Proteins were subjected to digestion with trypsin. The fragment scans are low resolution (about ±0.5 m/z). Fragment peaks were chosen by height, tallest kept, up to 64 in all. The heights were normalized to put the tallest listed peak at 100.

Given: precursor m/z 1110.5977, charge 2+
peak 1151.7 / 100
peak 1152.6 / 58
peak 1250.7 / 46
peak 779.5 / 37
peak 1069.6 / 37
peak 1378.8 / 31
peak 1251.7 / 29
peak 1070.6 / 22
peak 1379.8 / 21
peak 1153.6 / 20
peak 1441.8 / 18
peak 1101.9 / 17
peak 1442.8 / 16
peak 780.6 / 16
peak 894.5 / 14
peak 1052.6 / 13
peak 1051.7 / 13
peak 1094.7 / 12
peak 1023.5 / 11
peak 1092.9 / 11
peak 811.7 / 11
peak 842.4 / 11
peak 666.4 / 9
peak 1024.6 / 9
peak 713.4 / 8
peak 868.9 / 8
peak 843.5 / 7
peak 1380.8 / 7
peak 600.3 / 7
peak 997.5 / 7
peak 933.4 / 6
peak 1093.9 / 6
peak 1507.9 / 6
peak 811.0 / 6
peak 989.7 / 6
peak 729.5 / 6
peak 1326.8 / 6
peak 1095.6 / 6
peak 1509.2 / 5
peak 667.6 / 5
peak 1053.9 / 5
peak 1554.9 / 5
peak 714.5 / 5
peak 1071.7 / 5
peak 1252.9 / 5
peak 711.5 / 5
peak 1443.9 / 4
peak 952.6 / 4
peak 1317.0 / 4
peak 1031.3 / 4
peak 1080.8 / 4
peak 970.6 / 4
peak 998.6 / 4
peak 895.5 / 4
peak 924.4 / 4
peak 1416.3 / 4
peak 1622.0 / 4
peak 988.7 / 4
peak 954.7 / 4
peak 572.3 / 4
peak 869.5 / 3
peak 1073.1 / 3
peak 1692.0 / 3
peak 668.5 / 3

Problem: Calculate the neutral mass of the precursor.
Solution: The expression (m/z − 1.00728) × 2 evaluates to 2219.181 Da.

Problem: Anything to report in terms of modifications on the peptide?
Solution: No, nothing to report.

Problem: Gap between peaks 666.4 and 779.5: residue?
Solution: The step is 113.1; leucine or isoleucine (L/I) has residue mass 113.1 and matches it.

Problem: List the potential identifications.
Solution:
  ILEEDLEKVGAEDIHQLLR: 99%

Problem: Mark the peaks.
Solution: [(572.3, "a5"), (600.3, "b5"), (666.4, "y5"), (713.4, "b6"), (779.5, "y6"), (780.6, "y6 M+1"), (811.0, "y14^2"), (842.4, "b7"), (843.5, "b7 M+1"), (894.5, "y7"), (895.5, "y7 M+1"), (952.6, "b8-H2O"), (970.6, "b8"), (997.5, "y17^2"), (1023.5, "y8"), (1024.6, "y8 M+1"), (1051.7, "b9-H2O"), (1052.6, "b9-NH3"), (1069.6, "b9"), (1070.6, "b9 M+1"), (1094.7, "y9"), (1095.6, "y9 M+1"), (1101.9, "precursor-H2O^2"), (1151.7, "y10"), (1152.6, "y10 M+1"), (1250.7, "y11"), (1251.7, "y11 M+1"), (1326.8, "b12"), (1378.8, "y12"), (1379.8, "y12 M+1"), (1441.8, "b13"), (1442.8, "b13 M+1"), (1507.9, "y13"), (1554.9, "b14"), (1692.0, "b15")]

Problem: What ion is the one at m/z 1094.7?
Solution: The peak at m/z 1094.7 belongs to y9, i.e. the last 9 residues (AEDIHQLLR), charge 1+.

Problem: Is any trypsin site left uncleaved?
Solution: n = 1; after K8.

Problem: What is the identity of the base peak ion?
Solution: m/z 1151.7 is y10: the last 10 residues (GAEDIHQLLR), charge 1+.

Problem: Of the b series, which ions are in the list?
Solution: b5, b6, b7, b8, b9, b12, b13, b14 and b15.